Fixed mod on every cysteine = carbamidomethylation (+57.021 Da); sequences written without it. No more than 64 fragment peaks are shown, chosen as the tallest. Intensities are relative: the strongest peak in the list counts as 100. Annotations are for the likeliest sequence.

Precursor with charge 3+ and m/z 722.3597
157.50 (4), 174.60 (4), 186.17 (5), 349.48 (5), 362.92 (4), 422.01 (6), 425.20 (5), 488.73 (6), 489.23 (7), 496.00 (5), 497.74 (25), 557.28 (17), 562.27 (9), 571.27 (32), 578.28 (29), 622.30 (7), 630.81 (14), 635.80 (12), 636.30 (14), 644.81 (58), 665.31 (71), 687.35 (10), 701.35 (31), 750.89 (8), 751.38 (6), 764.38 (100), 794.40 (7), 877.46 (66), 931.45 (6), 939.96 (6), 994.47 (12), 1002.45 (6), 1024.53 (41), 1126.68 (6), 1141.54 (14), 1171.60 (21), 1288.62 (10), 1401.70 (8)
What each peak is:
y8 764.38
y7 665.31
y9 877.46
b12²⁺ 644.81
y10 1024.53
b11²⁺ 571.27
b13²⁺ 701.35
y6 578.28
b10²⁺ 497.74
y11 1171.60
b12-NH3²⁺ 636.30
b11 1141.54
b10 994.47
b12-H2O²⁺ 635.80
b12 1288.62
b11-H2O²⁺ 562.27
b13 1401.70
b14²⁺ 750.89
b15²⁺ 794.40
b10-NH3²⁺ 489.23
b10-H2O²⁺ 488.73
y18-NH3²⁺ 931.45
y18²⁺ 939.96
b9-NH3²⁺ 425.20
ID: TGKPHSNGSQFFIVSGTSGEK (0.90)
Calculated monoisotopic mass: 2164.0549 Da
Cleavages seen: 7 of 20
Species: Ferrimicrobium acidiphilum

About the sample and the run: Origin (species): Ferrimicrobium acidiphilum DSM 19497. Sample conditions: strain: DSM 19497; material: cells. Digestion enzyme: trypsin. Instrument: Orbitrap Fusion, HCD.